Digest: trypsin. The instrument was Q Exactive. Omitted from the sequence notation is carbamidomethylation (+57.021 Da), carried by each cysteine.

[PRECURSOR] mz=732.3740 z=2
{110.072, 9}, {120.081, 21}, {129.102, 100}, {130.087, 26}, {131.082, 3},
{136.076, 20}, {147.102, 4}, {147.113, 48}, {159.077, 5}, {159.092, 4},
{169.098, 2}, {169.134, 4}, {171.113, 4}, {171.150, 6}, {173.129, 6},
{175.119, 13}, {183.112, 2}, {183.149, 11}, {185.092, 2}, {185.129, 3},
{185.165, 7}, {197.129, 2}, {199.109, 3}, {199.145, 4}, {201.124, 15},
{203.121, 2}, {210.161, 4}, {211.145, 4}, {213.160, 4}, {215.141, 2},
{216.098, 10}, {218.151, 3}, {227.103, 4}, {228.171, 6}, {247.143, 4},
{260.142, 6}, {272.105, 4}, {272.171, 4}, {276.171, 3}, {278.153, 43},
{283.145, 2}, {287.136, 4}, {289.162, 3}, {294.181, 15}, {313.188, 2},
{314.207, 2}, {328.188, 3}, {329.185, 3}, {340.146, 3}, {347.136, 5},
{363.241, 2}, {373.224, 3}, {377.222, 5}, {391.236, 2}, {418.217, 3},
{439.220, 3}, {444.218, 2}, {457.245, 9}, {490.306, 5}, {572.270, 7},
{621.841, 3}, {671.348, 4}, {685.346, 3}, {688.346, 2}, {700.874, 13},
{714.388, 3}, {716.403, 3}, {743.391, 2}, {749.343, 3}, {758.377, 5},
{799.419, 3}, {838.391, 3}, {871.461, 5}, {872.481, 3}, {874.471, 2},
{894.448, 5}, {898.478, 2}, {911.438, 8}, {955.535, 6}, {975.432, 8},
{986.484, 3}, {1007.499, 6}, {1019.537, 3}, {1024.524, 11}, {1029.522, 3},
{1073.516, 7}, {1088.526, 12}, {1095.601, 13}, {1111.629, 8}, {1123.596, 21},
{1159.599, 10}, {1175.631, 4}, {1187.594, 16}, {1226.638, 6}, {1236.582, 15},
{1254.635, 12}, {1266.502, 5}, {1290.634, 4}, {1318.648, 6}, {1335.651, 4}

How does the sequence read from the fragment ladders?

For the precursor at m/z 732.3740 in charge state 2+, the neutral mass is 1462.733 Da.

The y series is read from the C-terminus and starts from water plus a proton (19.018):
y1 147.113: +128.095 = K
y2 294.181: +147.068 = F
y3 457.245: +163.064 = Y
y4 572.270: +115.025 = D
y5 671.348: +99.078 = V
y6 758.377: +87.029 = S
y7 871.461: +113.084 = L/I
y8 986.484: +115.023 = D
y9 1073.516: +87.032 = S
y10 1236.582: +163.066 = Y
y11 1335.651: +99.069 = V
Intact peptide (MH+) less the final y ion: 128.09 = K

The b series is read from the N-terminus and starts from a proton (1.007):
b2 228.171: +227.164 = a gap, perhaps K + V
b3 391.236: +163.065 = Y
b 1007.499: +616.263 = unidentified residues
From the final b ion to the full peptide (MH+, water subtracted): 438.23 = unidentified residues

Calculated mass 1462.734 Da; matched peptide KVYSDLSVDYFK. Note that the steps do not separate L from I.

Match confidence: very strong
Explained peaks: y1-H2O 129.102 | y1 147.113 | y1-NH3 130.087 | imm(F) 120.081 | imm(Y) 136.076 | y10 1236.582 | y2 294.181 | y3 457.245 | y4 572.270 | y9 1073.516 | b2 228.171 | b9 1007.499 | y6 758.377 | y7 871.461 | y11 1335.651 | b2-H2O 210.161 | b2-NH3 211.145 | y5 671.348 | y8 986.484 | b3-H2O 373.224 | y2-H2O 276.171 | b8-H2O 874.471 | b3 391.236 | a3 363.241